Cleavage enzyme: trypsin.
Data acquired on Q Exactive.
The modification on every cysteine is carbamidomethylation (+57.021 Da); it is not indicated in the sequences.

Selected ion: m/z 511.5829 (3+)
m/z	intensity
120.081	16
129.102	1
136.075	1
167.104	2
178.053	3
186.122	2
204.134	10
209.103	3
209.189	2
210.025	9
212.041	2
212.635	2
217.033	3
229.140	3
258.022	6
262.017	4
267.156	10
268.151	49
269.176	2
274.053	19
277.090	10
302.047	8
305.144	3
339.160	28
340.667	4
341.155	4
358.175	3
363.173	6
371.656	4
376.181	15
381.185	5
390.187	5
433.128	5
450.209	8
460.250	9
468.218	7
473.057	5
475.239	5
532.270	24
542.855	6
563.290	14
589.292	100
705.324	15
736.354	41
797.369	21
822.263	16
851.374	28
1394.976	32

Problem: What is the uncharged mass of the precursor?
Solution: The value is 1531.727 Da, the product of (m/z − 1.00728) and 3.

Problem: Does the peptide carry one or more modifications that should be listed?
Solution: None to report.

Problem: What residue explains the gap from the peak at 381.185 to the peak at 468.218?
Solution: Spacing 87.033 -> serine (S), residue mass 87.032.

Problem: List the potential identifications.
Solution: AHTASLTDFGGVGDGK (prob. 99%)

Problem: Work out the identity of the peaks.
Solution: imm(F) (120.08) | y1-H2O+ (129.10) | y2-H2O+ (186.12) | y2+ (204.13) | b2+ (209.10) | y4-H2O+ (358.18) | b4-H2O+ (363.17) | y4+ (376.18) | b4+ (381.19) | b8-H2O++ (390.19) | b5-H2O+ (450.21) | b5+ (468.22) | y6+ (532.27) | b6-H2O+ (563.29) | y7+ (589.29) | y8+ (736.35) | b8+ (797.37) | y9+ (851.37)

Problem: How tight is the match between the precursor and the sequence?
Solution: The calculated value is m/z 511.5828, and the resulting error is +0.1 ppm.

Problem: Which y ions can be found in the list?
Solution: y2, y4, y6, y7, y8 and y9.

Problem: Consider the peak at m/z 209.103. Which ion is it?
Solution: m/z 209.103 is due to b2+, that is, the first 2 residues (AH), charge 1+.

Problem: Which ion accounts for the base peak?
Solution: m/z 589.292 represents y7+, namely the last 7 residues (GGVGDGK), charge 1+.